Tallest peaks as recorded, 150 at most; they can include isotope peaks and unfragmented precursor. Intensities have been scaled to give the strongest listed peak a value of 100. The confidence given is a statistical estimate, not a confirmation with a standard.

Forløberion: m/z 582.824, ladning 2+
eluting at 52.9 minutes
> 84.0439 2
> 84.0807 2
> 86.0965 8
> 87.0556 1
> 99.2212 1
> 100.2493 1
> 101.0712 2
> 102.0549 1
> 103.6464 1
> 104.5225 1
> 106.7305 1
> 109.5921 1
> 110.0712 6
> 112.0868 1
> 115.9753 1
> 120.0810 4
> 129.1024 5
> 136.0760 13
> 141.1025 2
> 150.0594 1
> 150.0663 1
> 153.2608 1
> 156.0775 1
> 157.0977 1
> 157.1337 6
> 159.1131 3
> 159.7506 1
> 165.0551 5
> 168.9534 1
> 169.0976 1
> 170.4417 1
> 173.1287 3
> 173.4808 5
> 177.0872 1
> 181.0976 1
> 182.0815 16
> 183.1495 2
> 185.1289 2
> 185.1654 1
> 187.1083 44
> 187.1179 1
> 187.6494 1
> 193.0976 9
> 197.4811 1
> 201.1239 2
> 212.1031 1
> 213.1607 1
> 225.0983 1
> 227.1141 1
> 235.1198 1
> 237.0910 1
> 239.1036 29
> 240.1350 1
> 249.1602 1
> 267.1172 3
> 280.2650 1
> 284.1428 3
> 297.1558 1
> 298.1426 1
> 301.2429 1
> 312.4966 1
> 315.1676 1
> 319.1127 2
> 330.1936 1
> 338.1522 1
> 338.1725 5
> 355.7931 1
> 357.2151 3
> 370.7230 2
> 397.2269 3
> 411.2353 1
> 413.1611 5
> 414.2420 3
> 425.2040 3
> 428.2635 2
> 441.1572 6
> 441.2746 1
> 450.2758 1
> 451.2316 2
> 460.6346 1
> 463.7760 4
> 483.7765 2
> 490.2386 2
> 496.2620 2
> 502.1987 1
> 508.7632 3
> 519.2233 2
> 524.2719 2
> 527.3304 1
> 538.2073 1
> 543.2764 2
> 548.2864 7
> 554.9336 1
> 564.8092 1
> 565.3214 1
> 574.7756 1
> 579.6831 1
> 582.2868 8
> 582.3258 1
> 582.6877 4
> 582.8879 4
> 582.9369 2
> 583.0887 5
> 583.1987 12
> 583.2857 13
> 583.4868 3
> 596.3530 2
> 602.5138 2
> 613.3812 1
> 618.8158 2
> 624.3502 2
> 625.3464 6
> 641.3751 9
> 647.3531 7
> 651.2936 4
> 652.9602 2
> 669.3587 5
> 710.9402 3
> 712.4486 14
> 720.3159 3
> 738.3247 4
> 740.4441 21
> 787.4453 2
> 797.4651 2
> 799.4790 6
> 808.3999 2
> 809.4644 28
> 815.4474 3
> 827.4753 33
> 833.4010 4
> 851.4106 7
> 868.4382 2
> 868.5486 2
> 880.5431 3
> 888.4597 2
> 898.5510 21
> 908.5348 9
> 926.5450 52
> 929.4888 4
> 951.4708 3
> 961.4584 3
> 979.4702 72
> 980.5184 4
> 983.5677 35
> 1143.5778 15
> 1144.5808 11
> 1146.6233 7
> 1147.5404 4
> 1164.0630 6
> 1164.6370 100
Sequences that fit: {"ALSRVNVSVGY": "99%"}
Mods: none; Chemical formula: C51H85N15O16; Share of listed intensity explained: 50%; Source protein: BBSome complex member BBS5 (BBS5, Q8N3I7); Residues: 63-73; Protein's organism: Homo sapiens; Neutral mass: 1163.633 Da; Residues whose order the peaks leave open: A1-L2, S3-R4
Fragment annotation: imm L/I at 86.0965, imm N at 87.0556, imm R-NH3 at 112.0868, imm Y at 136.0760, a2 at 157.1337, y1 at 182.0815, b2 at 185.1289, y2 at 239.1036, y3 at 338.1725, b7(2+) at 370.7230, b4-NH3 at 411.2353, b8(2+) at 414.2420, y4 at 425.2040, b4 at 428.2635, b9(2+) at 463.7760, b10-NH3(2+) at 483.7765, y5 at 524.2719, b5 at 527.3304, a6 at 613.3812, b6-NH3 at 624.3502, b6 at 641.3751, a7 at 712.4486, b7 at 740.4441, a8 at 799.4790, b8-H2O at 809.4644, b8 at 827.4753, a9 at 898.5510, b9-H2O at 908.5348, b9 at 926.5450, y9 at 980.5184, b10 at 983.5677, precursor at 1164.6370

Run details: The sample was obtained from Homo sapiens. Sample conditions: run type: fraction series; strain: SK-N-MC expressing HLA-A*02:01; material: cells; health: Ewing sarcoma; treatment: untreated; extract: HLA class I peptides (bb7.2 immunoprecipitation); fraction: 7. Which protease was used? None; the peptides were measured undigested. These spectra were measured on Orbitrap Fusion.